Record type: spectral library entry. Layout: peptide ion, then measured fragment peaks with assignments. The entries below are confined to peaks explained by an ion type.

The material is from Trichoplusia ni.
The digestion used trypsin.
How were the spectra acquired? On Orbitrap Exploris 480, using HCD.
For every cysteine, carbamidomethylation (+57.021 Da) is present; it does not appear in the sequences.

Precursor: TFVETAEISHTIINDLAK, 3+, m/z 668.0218
120.081,167 <imm F>
129.102,108 <y(1)-H2O>
130.086,69 <y(1)-NH3>
147.113,118 <y(1)>
155.081,27 <int TA-H2O>
173.092,47 <int TA>
183.076,28 <int AE-H2O>
201.087,47 <int AE>
201.123,67 <y(2)-NH3>
218.150,101 <y(2)>
221.128,1000 <a(2)>
229.118,85 <int VE>
249.123,401 <b(2)>
284.124,29 <int ETA-H2O>
302.134,63 <int ETA>
312.154,22 <int VET-H2O>
330.165,27 <int VET>
331.234,58 <y(3)>
343.161,36 <int IND>
348.191,36 <b(3)>
401.202,23 <int VETA>
431.175,41 <int ETAE>
477.230,25 <b(4)>
512.793,24 <y(9)++>
556.309,40 <y(10)++>
560.306,51 <y(5)>
612.851,22 <y(11)++>
673.387,73 <y(6)>
677.373,28 <y(12)++>
712.891,52 <y(13)++>
754.412,26 <y(14)-H2O++>
763.416,118 <y(14)++>
786.471,61 <y(7)>
818.929,75 <y(15)-H2O++>
827.935,143 <y(15)++>
868.469,25 <y(16)-H2O++>
877.470,147 <y(16)++>
887.519,119 <y(8)>
1024.582,95 <y(9)>
1094.581,23 <y(10)-NH3>
1111.609,167 <y(10)>
1224.696,57 <y(11)>
1353.732,34 <y(12)>
1424.731,29 <b(13)-H2O>
Match probability: 0.99

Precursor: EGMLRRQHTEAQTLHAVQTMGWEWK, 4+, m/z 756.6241
129.102,106 <y(1)-H2O>
130.086,116 <y(1)-NH3>
147.113,171 <y(1)>
159.092,478 <imm W>
316.166,63 <y(2)-NH3>
333.192,294 <y(2)>
444.223,62 <y(3)-H2O>
596.969,507 <b(15)+++>
620.648,481 <b(16)+++>
653.672,155 <b(17)+++>
686.827,52 <y(11)++>
696.356,165 <b(18)+++>
705.336,122 <y(5)>
719.353,83 <b(12)++>
730.040,84 <b(19)+++>
752.119,49 <prec-H2O++++>
752.369,95 <prec-NH3++++>
752.620,176 <prec-NH3++++ isotope>
752.868,140 <prec-NH3++++ 2nd isotope>
760.874,76 <b(13)-H2O++>
761.375,83 <b(13)-H2O++ isotope>
769.879,295 <b(13)++>
792.726,141 <b(21)+++>
793.061,252 <b(21)+++ isotope>
817.417,58 <b(14)-H2O++>
817.914,65 <b(14)-NH3++>
826.421,1000 <b(14)++>
836.375,87 <y(6)>
894.945,73 <b(15)++>
897.769,121 <b(23)+++>
937.422,179 <y(7)>
980.004,73 <b(17)++>
1044.028,47 <b(18)++>
1047.472,50 <y(8)-H2O>
1048.458,141 <y(8)-NH3>
1065.482,170 <y(8)>
1164.551,187 <y(9)>
1235.588,176 <y(10)>
Match probability: 0.99

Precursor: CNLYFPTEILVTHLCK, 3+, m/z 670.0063
120.081,726 <imm F>
129.102,872 <y(1)-H2O>
130.086,420 <y(1)-NH3>
133.043,354 <a(1)>
136.076,401 <imm Y>
147.113,1000 <y(1)>
258.054,198 <b(2)-NH3>
275.081,890 <b(2)>
307.143,244 <y(2)>
310.140,124 <int PTE-H2O>
328.149,181 <int PTE>
388.165,595 <b(3)>
420.228,206 <y(3)>
441.235,153 <int PTEI>
551.225,170 <b(4)>
557.286,197 <y(4)>
647.352,208 <y(11)-NH3++>
655.860,552 <y(11)++>
658.334,519 <y(5)>
698.300,181 <b(5)>
729.395,157 <y(12)++>
729.898,178 <y(12)++ isotope>
757.402,554 <y(6)>
867.472,436 <y(14)++>
870.487,642 <y(7)>
983.571,282 <y(8)>
1112.618,215 <y(9)>
1213.659,287 <y(10)>
1310.714,348 <y(11)>
Match probability: 0.99